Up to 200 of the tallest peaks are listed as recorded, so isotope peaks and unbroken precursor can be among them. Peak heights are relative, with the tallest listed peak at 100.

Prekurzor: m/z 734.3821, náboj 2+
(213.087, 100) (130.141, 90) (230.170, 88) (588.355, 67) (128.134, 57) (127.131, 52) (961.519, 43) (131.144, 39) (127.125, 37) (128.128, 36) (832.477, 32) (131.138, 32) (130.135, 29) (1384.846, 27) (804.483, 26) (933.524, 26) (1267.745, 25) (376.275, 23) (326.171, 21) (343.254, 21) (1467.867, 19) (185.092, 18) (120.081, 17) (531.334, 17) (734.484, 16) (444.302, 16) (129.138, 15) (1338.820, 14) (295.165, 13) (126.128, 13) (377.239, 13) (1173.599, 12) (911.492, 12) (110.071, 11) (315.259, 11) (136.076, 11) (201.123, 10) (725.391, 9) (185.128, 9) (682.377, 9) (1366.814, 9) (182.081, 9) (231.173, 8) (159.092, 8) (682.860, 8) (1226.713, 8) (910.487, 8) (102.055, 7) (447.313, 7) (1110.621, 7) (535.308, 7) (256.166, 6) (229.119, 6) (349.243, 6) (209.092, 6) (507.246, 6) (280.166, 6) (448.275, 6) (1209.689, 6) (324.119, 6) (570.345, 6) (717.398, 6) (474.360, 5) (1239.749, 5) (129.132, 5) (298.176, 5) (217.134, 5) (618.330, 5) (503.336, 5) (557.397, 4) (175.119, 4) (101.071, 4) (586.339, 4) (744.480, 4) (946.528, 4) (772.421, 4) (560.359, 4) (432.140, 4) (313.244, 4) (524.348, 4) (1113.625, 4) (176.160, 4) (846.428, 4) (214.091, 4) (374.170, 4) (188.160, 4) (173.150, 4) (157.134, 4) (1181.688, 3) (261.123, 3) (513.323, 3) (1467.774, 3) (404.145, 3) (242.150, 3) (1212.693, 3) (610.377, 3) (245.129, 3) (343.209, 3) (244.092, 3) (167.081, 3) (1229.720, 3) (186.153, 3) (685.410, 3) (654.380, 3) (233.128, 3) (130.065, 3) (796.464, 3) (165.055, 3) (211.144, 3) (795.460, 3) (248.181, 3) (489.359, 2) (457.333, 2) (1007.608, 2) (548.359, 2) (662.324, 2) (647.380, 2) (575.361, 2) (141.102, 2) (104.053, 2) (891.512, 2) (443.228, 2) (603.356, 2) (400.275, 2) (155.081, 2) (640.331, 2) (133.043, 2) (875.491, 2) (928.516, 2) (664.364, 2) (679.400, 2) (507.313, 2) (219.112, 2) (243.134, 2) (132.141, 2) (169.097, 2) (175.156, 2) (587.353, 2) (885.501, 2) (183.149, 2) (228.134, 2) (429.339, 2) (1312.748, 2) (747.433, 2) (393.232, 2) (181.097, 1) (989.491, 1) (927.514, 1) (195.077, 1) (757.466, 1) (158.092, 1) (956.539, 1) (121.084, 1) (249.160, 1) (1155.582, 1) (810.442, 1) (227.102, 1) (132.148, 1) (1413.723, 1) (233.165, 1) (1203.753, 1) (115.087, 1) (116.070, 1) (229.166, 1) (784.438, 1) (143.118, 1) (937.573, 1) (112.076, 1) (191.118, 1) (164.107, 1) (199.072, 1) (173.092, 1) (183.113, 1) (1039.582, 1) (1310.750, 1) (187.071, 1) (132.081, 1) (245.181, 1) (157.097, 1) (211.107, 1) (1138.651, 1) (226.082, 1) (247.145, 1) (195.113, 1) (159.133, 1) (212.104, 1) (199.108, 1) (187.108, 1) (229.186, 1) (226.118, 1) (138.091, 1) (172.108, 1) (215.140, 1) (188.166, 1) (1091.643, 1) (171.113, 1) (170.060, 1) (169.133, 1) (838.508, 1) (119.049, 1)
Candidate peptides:
1) (+229.16)-ITSGPFEPDLY - near certain
Modified residues: a TMT 6/10/11-plex tag on the N-terminus; Monoisotopic mass: 1466.7496 Da; Mass error: +0.0 ppm; Share of listed intensity explained: 56%; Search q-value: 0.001; From protein: Proliferation-associated protein 2G4 (PA2G4, Q9UQ80); Residues whose order the peaks leave open: P8-D9
Fragment ions: [(182.08, "y1"), (295.17, "y2"), (507.25, "y4"), (343.25, "b1"), (444.30, "b2"), (531.33, "b3"), (588.36, "b4"), (685.41, "b5"), (832.48, "b6"), (961.52, "b7"), (1173.60, "b9"), (513.32, "b3-H2O"), (570.35, "b4-H2O"), (1155.58, "b9-H2O"), (315.26, "a1"), (503.34, "a3"), (560.36, "a4"), (804.48, "a6"), (933.52, "a7"), (326.17, "int. PDL"), (374.17, "int. PFE"), (102.06, "immonium E"), (120.08, "immonium F"), (136.08, "immonium Y"), (230.17, "whole tag"), (126.13, "reporter ion"), (127.13, "reporter ion"), (127.13, "reporter ion"), (128.13, "reporter ion"), (128.13, "reporter ion"), (129.13, "reporter ion"), (129.14, "reporter ion"), (130.14, "reporter ion"), (130.14, "reporter ion"), (131.14, "reporter ion"), (131.14, "reporter ion"), (121.08, "immonium F 13C"), (132.14, "reporter ion 13C"), (132.15, "reporter ion 13C"), (231.17, "whole tag 13C")]

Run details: In terms of species, the sample is from Homo sapiens. Conditions of this sample: material: esophageal biopsy; multiplexed: Barrett's esophagus, paired adjacent normal and non-Barrett's control biopsies. Protease used: trypsin. Analysis was carried out on Q Exactive HF-X. The peak lists were processed by MaxQuant, which moves fragments of known charge to their 1+ m/z.